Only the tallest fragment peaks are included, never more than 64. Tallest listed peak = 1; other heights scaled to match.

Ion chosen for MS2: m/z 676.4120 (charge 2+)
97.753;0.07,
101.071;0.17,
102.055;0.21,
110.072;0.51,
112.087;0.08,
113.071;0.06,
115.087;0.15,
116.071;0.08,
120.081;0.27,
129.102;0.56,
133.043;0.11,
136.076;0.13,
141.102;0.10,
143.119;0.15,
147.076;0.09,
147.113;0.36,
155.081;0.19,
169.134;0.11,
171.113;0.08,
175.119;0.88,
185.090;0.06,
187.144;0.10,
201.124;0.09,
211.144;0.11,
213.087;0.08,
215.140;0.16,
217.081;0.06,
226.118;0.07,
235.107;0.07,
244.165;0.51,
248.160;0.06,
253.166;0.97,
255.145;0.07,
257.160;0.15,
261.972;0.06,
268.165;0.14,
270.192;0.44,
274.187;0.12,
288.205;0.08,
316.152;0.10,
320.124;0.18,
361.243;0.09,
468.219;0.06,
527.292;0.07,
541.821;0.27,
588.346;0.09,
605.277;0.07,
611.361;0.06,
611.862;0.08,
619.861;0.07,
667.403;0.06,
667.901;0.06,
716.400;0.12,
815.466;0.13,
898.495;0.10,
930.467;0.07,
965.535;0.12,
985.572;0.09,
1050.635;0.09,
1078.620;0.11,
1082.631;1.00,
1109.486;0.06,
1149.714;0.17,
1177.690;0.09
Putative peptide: LRPGIVQSGGIVR
Certainty: very strong, 99%
Calculated monoisotopic mass: 1350.8096 Da
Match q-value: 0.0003
Peak assignments: 175.119 [y(1) +R]; 274.187 [y(2) +V]; 588.346 [y(6)]; 716.400 [y(7) +Q]; 815.466 [y(8) +V]; 985.572 [y(10) +GI]; 1082.631 [y(11) +P]; 541.821 [y(11)(2+)]; 619.861 [y(12)(2+) +R]; 270.192 [b(2) +LR]; 965.535 [b(10)]; 1078.620 [b(11) +I]; 1177.690 [b(12) +V]; 257.160 [y(2)-17]; 611.361 [y(12)-17(2+)]; 253.166 [b(2)-17]; 1050.635 [a(11)]; 667.403 [p-18(2+)]; 667.901 [p-17(2+)]; 143.119 [GI-28 internal]; 155.081 [PG internal]; 171.113 [GI internal]; 268.165 [PGI internal]; 101.071 [Imm-Q]; 112.087 [Imm-R-17]; 611.862 [y(12)-17(2+)+i]

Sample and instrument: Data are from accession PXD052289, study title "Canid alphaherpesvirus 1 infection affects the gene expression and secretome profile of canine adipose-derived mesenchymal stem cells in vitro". The sample is from Canis lupus familiaris. Conditioned DMEM low glucose collected 48 h after infection (MOI 0.5) or mock; DTT/iodoacetamide, TCA/deoxycholate precipitation, trypsin digestion; EASY-nLC 1200 2 h gradient, Q Exactive Plus DDA top12; spectral counting. The sample: material: secretome (conditioned medium) of adipose-derived mesenchymal stem cells; medium: DMEM low glucose. The digestion used trypsin. Run on Q Exactive Plus.